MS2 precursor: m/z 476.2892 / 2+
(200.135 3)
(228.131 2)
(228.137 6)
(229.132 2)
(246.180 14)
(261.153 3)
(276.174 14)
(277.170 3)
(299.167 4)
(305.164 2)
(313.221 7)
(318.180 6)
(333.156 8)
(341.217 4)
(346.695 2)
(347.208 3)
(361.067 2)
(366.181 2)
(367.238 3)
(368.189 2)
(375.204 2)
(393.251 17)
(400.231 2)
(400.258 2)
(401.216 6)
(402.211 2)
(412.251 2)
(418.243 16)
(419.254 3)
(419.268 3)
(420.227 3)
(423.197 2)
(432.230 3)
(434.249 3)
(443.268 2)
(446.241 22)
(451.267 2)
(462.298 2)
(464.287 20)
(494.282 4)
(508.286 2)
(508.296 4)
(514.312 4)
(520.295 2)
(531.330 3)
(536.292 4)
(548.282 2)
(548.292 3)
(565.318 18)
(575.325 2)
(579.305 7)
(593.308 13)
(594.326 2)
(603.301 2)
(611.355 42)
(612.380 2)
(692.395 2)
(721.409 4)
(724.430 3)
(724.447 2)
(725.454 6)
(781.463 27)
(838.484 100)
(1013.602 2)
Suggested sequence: IGGIFAFKV
Estimated probability: 99%
Not ruled out: none close
PTMs: none
Error: +5.2 ppm
Explained intensity: 56%
Cleavages seen: 7 of 8
Protein's organism: Mus musculus
Order not fixed by the main ion series: K8-V9
Explained peaks: b3 = 228.137 | y2 = 246.180 | int(FK) = 276.174 | int(GIF) = 318.180 | b4 = 341.217 | int(AFK) = 347.208 | int(FAF) = 366.181 | int(GGIF) = 375.204 | y3 = 393.251 | y4 = 464.287 | y5-17 = 594.326 | y5 = 611.355 | y6 = 724.447 | y7 = 781.463 | y8 = 838.484

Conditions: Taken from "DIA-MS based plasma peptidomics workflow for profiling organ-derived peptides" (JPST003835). The biological source of the sample is Mus musculus. Sample details: material: plasma; extract: endogenous peptide extract. There was no protease digestion in this experiment. What were the spectra measured on? timsTOF HT.